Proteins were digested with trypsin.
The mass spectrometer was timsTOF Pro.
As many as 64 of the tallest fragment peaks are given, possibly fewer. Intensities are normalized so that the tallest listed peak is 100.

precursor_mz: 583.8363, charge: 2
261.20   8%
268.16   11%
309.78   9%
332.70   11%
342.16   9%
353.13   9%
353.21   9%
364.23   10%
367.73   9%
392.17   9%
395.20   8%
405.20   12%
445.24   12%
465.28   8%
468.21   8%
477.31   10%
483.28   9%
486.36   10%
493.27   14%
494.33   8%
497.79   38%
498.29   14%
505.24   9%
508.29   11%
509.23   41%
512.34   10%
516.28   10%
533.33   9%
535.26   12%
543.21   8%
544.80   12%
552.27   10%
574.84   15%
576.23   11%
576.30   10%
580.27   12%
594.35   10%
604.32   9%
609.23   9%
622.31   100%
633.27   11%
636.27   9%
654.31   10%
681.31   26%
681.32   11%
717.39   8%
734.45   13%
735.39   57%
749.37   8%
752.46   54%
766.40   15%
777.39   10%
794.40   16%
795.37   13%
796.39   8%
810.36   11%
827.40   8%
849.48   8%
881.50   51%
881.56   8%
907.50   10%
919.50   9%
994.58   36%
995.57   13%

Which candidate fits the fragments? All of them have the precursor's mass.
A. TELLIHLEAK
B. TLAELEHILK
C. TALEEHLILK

C: TALEEHLILK.

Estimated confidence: 0.99
What each peak is:
| m/z | ion |
|---|---|
| 752.46 | y6 |
| 881.50 | y7 |
| 509.23 | int(LEEH) |
| 497.79 | y8^2 |
| 994.58 | y8 |
| 794.40 | b7 |
| 574.84 | prec-18^2 |
| 493.27 | int(EHLI) |
| 734.45 | y6-18 |
| 445.24 | b8-18^2 |
| 681.32 | b6 |
| 477.31 | int(HLIL) |
| 486.36 | y4 |
| 364.23 | int(HLI) |
| 367.73 | y6-18^2 |